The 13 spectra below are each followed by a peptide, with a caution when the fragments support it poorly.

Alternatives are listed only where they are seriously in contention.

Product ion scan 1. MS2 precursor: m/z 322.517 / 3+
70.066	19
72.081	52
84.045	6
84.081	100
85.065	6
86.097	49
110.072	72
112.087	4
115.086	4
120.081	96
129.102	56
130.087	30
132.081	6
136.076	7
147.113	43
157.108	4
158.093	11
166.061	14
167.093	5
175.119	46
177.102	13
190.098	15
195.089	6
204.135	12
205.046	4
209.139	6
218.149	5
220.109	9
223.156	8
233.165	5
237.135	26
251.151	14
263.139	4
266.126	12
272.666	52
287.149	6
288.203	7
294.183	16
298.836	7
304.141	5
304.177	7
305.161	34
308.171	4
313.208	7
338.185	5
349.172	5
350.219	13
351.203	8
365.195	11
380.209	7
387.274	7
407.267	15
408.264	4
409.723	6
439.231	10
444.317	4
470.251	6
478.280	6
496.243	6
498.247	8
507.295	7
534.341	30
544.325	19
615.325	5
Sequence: [Carbamidomethyl]-AHVLHFGK [fair, 75%]
Neutral mass: 964.529 Da
What each peak is: 72.081: immonium V, 84.081: immonium K-NH3, 86.097: immonium L/I, 110.072: immonium H, 120.081: immonium F, 129.102: y1-H2O, 130.087: y1-NH3, 147.113: y1, 204.135: y2, 266.126: b2, 308.171: b5^2+, 350.219: int. HVL, 351.203: y3, 365.195: b3, 470.251: y4-H2O, 478.280: b4

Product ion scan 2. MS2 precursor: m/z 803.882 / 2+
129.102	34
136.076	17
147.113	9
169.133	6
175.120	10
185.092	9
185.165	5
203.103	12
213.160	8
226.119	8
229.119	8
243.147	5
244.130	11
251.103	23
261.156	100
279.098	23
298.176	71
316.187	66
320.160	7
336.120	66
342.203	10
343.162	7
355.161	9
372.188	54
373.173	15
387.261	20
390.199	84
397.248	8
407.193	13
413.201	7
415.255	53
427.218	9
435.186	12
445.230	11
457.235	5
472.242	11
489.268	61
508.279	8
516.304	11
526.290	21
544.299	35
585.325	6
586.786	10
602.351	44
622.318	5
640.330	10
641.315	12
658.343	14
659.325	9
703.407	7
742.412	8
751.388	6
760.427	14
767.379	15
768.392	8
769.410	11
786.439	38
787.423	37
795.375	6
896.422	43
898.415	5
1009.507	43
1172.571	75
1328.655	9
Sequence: DYGVYLED[Dehydrated]SGHTLR [tentative, 40%]; alternatively DYGVYLEDSGHT[Dehydrated]LR [speculative, 25%]; alternatively DYGVYLEDS[Dehydrated]GHTLR [speculative, 20%]
Same sequence; the site is what is uncertain.
Neutral mass: 1605.749 Da
What each peak is for the leading candidate: 136.076: immonium Y, 175.120: y1, 251.103: a2, 279.098: b2, 320.160: int. YGV, 336.120: b3, 407.193: a4, 435.186: b4, 586.786: y10^2+, 767.379: y7, 896.422: y8, 1009.507: y9, 1172.571: y10, 1328.655: y12

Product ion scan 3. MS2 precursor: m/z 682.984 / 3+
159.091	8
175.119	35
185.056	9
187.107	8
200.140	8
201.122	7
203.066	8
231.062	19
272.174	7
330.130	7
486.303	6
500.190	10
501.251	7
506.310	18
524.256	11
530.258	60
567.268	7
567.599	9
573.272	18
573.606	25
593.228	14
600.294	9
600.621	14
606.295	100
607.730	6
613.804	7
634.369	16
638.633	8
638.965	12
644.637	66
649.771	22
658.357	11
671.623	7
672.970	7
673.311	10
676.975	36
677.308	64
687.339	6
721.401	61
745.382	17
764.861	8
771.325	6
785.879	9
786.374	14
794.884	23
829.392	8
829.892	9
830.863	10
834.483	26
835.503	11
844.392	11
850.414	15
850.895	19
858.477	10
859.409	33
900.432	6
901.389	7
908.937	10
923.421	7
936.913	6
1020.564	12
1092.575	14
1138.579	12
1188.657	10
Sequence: no peptide assigned
Neutral mass: 2045.930 Da

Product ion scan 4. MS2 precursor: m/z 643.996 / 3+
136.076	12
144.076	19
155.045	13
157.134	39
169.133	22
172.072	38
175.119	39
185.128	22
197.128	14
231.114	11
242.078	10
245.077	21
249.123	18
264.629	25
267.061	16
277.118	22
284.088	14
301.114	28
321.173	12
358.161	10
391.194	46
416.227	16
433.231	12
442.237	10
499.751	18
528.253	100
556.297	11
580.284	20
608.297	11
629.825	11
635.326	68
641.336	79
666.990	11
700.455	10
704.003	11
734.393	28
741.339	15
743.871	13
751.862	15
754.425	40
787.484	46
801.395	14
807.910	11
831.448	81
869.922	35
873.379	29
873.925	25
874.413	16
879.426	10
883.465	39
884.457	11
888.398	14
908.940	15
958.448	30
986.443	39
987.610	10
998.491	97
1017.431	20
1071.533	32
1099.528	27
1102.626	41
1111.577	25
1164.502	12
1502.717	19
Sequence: LAMQEFMILPVGAANFR + a sodium ion in place of a proton (+21.982 Da) (site open) [good, 90%]
Neutral mass: 1928.966 Da
What each peak is: 157.134: a2, 175.119: y1, 185.128: b2, 416.227: y8^2+, 635.326: y6, 734.393: y7, 743.871: y13^2+, 807.910: y14^2+, 831.448: y8, 908.940: y16^2+, 958.448: a8, 986.443: b8, 1071.533: a9, 1099.528: b9

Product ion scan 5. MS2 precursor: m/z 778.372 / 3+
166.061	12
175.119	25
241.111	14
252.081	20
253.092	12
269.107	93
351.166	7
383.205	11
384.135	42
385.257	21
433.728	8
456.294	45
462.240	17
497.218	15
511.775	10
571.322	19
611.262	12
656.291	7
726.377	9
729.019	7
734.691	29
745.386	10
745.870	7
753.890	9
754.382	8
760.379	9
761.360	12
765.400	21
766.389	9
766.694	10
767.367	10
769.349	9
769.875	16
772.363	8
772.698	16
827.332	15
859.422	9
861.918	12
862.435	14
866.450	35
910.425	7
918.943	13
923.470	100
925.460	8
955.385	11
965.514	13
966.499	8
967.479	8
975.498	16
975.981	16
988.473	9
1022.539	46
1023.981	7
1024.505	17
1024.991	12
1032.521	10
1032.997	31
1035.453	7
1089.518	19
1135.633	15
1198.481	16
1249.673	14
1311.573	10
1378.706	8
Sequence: no confident match
Neutral mass: 2332.094 Da

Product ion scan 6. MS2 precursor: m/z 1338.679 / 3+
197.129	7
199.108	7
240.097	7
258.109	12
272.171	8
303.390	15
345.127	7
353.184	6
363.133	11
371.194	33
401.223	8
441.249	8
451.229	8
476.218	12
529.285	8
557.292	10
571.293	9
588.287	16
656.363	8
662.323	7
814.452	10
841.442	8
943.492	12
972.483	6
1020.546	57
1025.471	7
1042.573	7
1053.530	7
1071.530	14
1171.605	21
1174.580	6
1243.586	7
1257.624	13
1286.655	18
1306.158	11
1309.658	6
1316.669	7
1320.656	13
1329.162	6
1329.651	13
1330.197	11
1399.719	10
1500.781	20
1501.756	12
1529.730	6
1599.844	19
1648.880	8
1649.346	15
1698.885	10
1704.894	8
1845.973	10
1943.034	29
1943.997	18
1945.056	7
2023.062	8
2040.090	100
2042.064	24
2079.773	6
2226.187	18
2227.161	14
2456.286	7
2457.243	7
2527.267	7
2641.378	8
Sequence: STC[Propionamide]LLQPTSSALVN[Deamidated]ATEWPPFVVTLDEVELIHFER [good, 85%]
Monoisotopic mass: 4013.0132 Da; Neutral mass: 4013.015 Da
What each peak is: 199.108: int. PT, 345.127: b3-H2O, 363.133: b3, 401.223: int. C[Propionamide]LL, 441.249: int. PPFV, 451.229: y3, 476.218: b4, 557.292: int. PTSSAL, 571.293: b5-H2O, 588.287: y4, 814.452: y6, 841.442: y14-NH3^2+, 943.492: y7, 1020.546: y17^2+, 1042.573: y8, 1071.530: b10-H2O, 1171.605: y9, 1286.655: y10, 1399.719: y11, 1500.781: y12, 1599.844: y13, 1649.346: y29^2+, 1698.885: y14, 1845.973: y15, 1943.034: y16, 2023.062: y17-NH3, 2040.090: y17, 2226.187: y18, 2456.286: y20, 2527.267: y21

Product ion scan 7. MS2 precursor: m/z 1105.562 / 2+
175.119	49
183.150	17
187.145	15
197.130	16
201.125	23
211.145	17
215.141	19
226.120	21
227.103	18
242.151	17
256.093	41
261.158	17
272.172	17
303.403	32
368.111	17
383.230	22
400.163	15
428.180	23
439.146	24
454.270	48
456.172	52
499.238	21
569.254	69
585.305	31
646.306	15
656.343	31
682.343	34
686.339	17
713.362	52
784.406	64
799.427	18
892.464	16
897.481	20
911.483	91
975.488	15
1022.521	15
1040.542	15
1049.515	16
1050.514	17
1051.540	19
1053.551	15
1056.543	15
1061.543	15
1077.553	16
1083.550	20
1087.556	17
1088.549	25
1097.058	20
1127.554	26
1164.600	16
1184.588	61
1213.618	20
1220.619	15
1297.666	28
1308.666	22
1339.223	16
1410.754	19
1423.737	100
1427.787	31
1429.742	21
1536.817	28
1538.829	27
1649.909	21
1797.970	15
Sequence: not identified
Neutral mass: 2209.109 Da

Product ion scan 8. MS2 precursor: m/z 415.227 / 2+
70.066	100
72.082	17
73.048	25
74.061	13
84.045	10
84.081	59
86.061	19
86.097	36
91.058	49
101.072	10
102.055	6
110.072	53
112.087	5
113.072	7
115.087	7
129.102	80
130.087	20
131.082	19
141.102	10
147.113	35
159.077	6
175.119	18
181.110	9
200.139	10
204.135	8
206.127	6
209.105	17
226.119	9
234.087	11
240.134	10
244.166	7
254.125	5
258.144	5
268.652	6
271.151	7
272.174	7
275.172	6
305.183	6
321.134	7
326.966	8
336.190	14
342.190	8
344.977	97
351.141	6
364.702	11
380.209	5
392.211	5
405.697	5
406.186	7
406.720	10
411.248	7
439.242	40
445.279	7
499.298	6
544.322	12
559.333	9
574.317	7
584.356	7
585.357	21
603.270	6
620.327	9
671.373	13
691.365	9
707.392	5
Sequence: [Carbamidomethyl]-TPEAVQK [fair, 75%]
Neutral mass: 828.439 Da
What each peak is: 70.066: immonium P, 72.082: immonium V, 74.061: immonium T, 84.045: immonium E-H2O, 84.081: immonium K-NH3, 101.072: immonium Q, 102.055: immonium E, 129.102: y1-H2O, 130.087: y1-NH3, 131.082: a1, 147.113: y1, 159.077: b1, 258.144: y2-NH3, 275.172: y2, 336.190: y6^2+, 445.279: y4, 574.317: y5, 671.373: y6

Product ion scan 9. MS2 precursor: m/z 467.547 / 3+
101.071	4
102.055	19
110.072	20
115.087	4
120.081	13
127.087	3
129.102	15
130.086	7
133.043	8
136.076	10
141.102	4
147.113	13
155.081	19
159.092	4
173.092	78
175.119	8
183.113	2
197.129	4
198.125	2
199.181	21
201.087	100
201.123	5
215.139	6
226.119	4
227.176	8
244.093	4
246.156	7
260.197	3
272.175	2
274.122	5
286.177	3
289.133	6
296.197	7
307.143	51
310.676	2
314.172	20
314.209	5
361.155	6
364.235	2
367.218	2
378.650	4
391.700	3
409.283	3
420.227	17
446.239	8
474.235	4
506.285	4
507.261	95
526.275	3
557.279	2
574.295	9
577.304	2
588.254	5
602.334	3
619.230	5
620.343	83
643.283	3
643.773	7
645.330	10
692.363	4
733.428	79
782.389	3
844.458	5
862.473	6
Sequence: PQDYDHAQAEAR [fair, 80%]
Neutral mass: 1399.619 Da
What each peak is: 101.071: immonium Q, 102.055: immonium E, 110.072: immonium H, 136.076: immonium Y, 175.119: y1, 198.125: a2, 226.119: b2, 246.156: y2, 378.650: b6^2+, 391.700: y7^2+, 446.239: y4, 574.295: y5, 588.254: y10^2+, 619.230: b5, 643.283: y11-H2O^2+, 643.773: y11-NH3^2+, 645.330: y6, 782.389: y7

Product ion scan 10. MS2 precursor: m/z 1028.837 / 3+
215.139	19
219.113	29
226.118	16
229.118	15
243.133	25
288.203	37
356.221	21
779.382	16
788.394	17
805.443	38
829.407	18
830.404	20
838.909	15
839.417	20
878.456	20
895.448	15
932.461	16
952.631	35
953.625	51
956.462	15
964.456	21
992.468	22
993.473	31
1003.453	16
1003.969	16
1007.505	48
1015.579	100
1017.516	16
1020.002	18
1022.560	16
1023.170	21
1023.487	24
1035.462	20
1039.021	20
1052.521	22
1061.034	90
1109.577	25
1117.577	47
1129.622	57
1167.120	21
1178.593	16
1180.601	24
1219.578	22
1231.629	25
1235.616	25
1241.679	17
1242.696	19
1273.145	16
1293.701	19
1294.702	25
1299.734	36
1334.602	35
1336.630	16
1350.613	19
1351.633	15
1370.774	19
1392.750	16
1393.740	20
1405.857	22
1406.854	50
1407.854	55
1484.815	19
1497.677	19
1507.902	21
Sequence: AFADAM[Oxidation]EVIPSTLAENAGLNPISTVTELR with a calcium ion in place of two protons (+37.947 Da) (unlocalised) [tentative, 40%]
Neutral mass: 3083.489 Da
What each peak is: 219.113: b2, 288.203: y2, 805.443: y7, 932.461: y26^3+, 964.456: b9, 1007.505: precursor-CH4SO^3+, 1015.579: y9, 1023.170: precursor-NH3^3+, 1052.521: y20-NH3^2+, 1061.034: y20^2+, 1117.577: y21^2+, 1129.622: y10, 1167.120: y22^2+, 1231.629: y23^2+, 1242.696: y11, 1299.734: y12, 1370.774: y13, 1484.815: y14

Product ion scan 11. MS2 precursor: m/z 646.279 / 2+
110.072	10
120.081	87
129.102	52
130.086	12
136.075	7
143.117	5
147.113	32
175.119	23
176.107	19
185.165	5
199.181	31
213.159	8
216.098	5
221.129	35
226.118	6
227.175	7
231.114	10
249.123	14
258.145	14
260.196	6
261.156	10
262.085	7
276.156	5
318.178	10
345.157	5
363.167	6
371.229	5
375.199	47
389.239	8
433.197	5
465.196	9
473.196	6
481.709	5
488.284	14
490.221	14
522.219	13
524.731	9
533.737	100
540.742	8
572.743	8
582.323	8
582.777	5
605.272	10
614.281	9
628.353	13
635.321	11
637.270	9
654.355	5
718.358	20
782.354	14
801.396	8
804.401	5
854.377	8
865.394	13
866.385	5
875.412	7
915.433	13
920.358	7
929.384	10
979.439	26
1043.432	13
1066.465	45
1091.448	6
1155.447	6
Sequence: FTNM[Dioxidation]MM[Oxidation]IGGNK [tentative, 50%]; alternatively FTNMM[Dioxidation]M[Oxidation]IGGNK [speculative, 25%]; alternatively FTNM[Dioxidation]M[Oxidation]MIGGNK [speculative, 10%]
Same sequence; the site is what is uncertain.
Neutral mass: 1290.543 Da
What each peak is for the leading candidate: 120.081: immonium F, 129.102: y1-H2O, 130.086: y1-NH3, 147.113: y1, 221.129: a2, 231.114: b2-H2O, 249.123: b2, 261.156: y2, 318.178: y3, 345.157: b3-H2O, 363.167: b3, 375.199: y4, 433.197: y8-CH4SO^2+, 465.196: y8^2+, 488.284: y5, 490.221: y9-CH4SO^2+, 522.219: y9^2+, 540.742: y10-CH4SO^2+, 572.743: y10^2+, 614.281: precursor-CH4SO^2+, 635.321: y6, 637.270: precursor-H2O^2+, 865.394: y8-CH4SO, 929.384: y8, 979.439: y9-CH4SO, 1043.432: y9

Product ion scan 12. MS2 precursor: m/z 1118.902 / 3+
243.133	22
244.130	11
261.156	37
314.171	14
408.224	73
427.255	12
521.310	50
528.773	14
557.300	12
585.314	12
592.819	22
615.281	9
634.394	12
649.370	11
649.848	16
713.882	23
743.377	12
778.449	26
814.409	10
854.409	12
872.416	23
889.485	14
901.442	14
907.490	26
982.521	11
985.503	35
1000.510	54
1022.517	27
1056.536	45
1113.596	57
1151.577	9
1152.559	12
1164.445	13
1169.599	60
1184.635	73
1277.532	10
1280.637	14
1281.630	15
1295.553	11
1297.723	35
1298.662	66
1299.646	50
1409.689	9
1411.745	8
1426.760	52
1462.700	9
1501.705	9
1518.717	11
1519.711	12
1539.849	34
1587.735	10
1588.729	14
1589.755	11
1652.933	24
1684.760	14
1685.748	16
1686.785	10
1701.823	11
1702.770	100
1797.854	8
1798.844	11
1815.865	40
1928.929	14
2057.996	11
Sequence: KPPTFGDASVIALELLN[Ammonia-loss]SGYEFDEGSIIFNK [fair, 65%]
Neutral mass: 3353.684 Da
What each peak is: 243.133: int. LE, 244.130: y2-NH3, 261.156: y2, 314.171: int. ALE, 408.224: y3, 427.255: int. IALE, 521.310: y4, 557.300: b11^2+, 592.819: b12^2+, 615.281: int. PPTFGD, 634.394: y5, 649.370: b13^2+, 713.882: b14^2+, 743.377: b7, 778.449: y7, 814.409: b8, 889.485: y8-H2O, 901.442: b9, 907.490: y8, 1000.510: b10, 1022.517: y9, 1113.596: b11, 1151.577: y10-H2O, 1152.559: y10-NH3, 1169.599: y10, 1184.635: b12, 1280.637: y11-H2O, 1281.630: y11-H2O M+1, 1297.723: b13, 1426.760: b14, 1501.705: y13-NH3, 1518.717: y13, 1519.711: y13 M+1, 1539.849: b15, 1587.735: y14-H2O, 1588.729: y14-NH3, 1652.933: b16, 1684.760: y15-H2O, 1685.748: y15-NH3, 1702.770: y15, 1797.854: y16-H2O, 1798.844: y16-NH3, 1815.865: y16, 1928.929: y17, 2057.996: y18

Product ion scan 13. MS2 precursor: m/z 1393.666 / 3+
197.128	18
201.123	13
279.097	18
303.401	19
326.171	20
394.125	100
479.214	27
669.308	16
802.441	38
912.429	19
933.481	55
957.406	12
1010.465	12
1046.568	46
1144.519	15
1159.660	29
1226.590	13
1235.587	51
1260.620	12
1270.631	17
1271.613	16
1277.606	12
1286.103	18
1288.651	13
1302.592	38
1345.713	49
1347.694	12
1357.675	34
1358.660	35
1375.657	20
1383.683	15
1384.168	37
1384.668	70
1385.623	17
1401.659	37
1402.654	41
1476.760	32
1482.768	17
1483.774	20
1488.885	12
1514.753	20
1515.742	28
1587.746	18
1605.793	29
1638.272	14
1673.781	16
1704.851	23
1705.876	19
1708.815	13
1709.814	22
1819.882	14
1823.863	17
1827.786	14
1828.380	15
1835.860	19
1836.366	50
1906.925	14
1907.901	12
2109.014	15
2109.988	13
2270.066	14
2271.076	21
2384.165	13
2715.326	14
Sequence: YDDIPVEATGN[Deamidated]NC[Propionamide]PPHIESFSDVEMGEIIMGNIELTR at M+1 [tentative, 45%]; alternatively YDDIPVEATGNN[Deamidated]C[Propionamide]PPHIESFSDVEMGEIIMGNIELTR at M+1 [tentative, 40%]
Neutral mass: 4177.976 Da (M+1 peak)
What each peak is for the leading candidate: 279.097: b2, 326.171: int. DIP, 394.125: b3, 802.441: y7, 933.481: y8, 1046.568: y9, 1159.660: y10, 1260.620: y22^2+, 1345.713: y12, 1357.675: y24^2+, 1476.760: y13, 1587.746: y28^2+, 1605.793: y14, 1638.272: y29^2+, 1673.781: y30^2+, 1704.851: y15, 1819.882: y16, 1836.366: y33^2+, 1906.925: y17, 2270.066: y20, 2271.076: y20 M+1

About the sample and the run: The material is from Homo sapiens. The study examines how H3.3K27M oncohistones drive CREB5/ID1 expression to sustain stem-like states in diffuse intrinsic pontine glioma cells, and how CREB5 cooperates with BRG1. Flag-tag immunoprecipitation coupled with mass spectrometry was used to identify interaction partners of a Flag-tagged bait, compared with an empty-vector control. Sample conditions: material: anti-Flag immunoprecipitate from whole-cell lysate; extract: Flag affinity pull-down, SDS-PAGE gel bands. Protease: trypsin. Spectra were acquired by HCD fragmentation; the instrument was Q Exactive HF.